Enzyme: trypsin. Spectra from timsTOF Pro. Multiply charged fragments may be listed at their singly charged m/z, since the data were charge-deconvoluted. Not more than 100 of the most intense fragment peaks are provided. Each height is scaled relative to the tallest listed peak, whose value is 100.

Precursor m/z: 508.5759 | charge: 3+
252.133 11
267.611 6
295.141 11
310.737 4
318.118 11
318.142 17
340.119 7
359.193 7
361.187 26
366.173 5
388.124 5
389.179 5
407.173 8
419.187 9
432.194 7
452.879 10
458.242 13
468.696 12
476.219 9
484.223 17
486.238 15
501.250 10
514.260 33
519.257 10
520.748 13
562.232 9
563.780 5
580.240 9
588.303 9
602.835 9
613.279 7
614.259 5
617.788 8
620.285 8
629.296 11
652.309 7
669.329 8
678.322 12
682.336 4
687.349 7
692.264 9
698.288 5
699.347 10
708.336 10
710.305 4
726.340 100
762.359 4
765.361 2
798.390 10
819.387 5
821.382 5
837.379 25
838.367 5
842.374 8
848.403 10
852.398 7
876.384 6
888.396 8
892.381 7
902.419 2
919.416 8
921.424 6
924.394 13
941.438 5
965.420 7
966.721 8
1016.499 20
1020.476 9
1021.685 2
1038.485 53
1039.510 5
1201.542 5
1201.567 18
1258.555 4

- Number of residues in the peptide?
  14 amino acid residues.

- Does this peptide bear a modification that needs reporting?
  No reportable modification.

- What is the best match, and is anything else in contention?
  PAPGYPSQPDHTEK (confidence 99%)

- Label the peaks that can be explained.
  * 359.193 = y_3-H2O
* 419.187 = y_7-NH3²⁺
* 458.242 = a_5
* 476.219 = YPSQ internal
* 486.238 = b_5
* 514.260 = y_4
* 580.240 = PDHTE internal
* 629.296 = y_5
* 652.309 = b_7-H2O
* 678.322 = y_12²⁺
* 708.336 = y_6-H2O
* 726.340 = y_6
* 762.359 = parent²⁺
* 798.390 = b_8
* 837.379 = y_7-NH3
* 924.394 = y_8-NH3
* 941.438 = y_8
* 1020.476 = y_9-H2O
* 1038.485 = y_9
* 1201.542 = y_10
* 1258.555 = y_11

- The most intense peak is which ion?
  Assignment for m/z 726.340: y_6, i.e. the last 6 residues (PDHTEK), charge 1+.

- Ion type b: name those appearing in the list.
  b5 and b8.

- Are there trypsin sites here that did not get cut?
  The peptide contains none.